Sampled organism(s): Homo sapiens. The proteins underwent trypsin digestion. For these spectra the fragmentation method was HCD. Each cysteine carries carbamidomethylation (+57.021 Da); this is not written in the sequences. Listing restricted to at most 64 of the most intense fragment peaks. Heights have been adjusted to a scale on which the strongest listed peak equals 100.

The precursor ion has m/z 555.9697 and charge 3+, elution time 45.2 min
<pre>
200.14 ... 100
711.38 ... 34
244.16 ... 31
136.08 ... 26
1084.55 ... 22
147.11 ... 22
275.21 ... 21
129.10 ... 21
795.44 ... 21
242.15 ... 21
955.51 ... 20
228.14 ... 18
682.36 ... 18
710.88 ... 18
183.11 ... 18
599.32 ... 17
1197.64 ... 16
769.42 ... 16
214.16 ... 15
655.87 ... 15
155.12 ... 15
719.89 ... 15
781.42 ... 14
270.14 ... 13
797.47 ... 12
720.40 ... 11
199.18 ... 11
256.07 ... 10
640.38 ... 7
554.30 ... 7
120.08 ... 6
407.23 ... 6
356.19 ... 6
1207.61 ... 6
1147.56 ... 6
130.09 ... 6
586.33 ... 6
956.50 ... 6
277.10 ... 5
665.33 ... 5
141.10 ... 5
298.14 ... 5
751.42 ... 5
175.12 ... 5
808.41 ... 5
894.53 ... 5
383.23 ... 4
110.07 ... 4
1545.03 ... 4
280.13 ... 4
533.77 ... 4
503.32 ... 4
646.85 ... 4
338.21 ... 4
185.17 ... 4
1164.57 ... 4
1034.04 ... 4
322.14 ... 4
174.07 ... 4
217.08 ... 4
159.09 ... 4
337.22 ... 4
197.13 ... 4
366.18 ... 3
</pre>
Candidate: NIQIIEWEHLDKK
Assignment confidence: near certain, 99%
PTMs: none
Formula: C76H120N20O22
Calculated monoisotopic mass: 1664.8886 Da
Cleavages seen: 10 of 12
Protein match: Solute carrier family 25 member 44 (SLC25A44, Q96H78)
Residues: 6-18
Precursor neutral mass: 1664.887 Da
Order not shown by the fragments: N1-I2, L10-D11
Ions assigned: imm H (110.07); y1-H2O (129.10); y1-NH3 (130.09); y1 (147.11); imm W (159.09); a2 (200.14); int. IQ-CO (214.16); b2 (228.14); int. IQ (242.15); y2 (275.21); b3 (356.19); int. HLD (366.18); y4 (503.32); y8-H2O++ (533.77); y9++ (599.32); y5 (640.38); y10-H2O++ (646.85); y10++ (655.87); y11-H2O++ (710.88); y11-NH3++ (711.38); y11++ (719.89); y6-H2O (751.42); y6 (769.42); y7 (955.51); y8 (1084.55); y9 (1197.64)